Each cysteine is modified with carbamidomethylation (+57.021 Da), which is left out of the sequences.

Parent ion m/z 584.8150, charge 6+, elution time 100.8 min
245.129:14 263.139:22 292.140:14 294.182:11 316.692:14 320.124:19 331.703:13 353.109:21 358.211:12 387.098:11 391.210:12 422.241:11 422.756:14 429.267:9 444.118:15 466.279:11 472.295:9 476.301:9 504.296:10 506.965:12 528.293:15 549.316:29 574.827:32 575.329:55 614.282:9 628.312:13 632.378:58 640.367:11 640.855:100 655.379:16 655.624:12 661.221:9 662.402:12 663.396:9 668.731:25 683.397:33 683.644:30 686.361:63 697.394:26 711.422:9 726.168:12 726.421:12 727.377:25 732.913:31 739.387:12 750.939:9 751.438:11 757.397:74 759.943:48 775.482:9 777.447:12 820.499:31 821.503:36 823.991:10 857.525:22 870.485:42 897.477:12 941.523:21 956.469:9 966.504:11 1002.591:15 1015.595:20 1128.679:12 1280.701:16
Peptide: AQEDCGILTEHFVPFLKPGHVIGTPKPLFQK
Assignment confidence: 0.90
Lower-ranked matches: n/a
Modifications: only the fixed ones | Monoisotopic mass: 3502.8435 Da | Backbone bonds with an ion: 10 of 30 | Order not fixed by the main ion series: A1-G6, I7-V13, P14-L16, G19-V21, G23-T24, P25-K26, P27-L28, F29-K31
Peak identities: 292.14 (internal PGH); 316.69 (y5^2); 358.21 (internal PFL); 391.21 (internal PGHV); 422.24 (y3); 429.27 (y7^2); 504.30 (internal PGHVI); 506.97 (y14^3); 632.38 (y5); 661.22 (b6); 668.73 (y18^3); 711.42 (y13^2); 750.94 (y14-H2O^2); 751.44 (y14-NH3^2); 759.94 (y14^2); 823.99 (y15^2); 857.53 (y7); 1002.59 (y18^2); 1015.60 (y9); 1128.68 (y10)

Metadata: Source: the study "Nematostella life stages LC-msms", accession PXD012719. This sample is of Nematostella vectensis origin. For digestion, trypsin was used. Fragmentation was carried out by HCD, with Q Exactive as the instrument.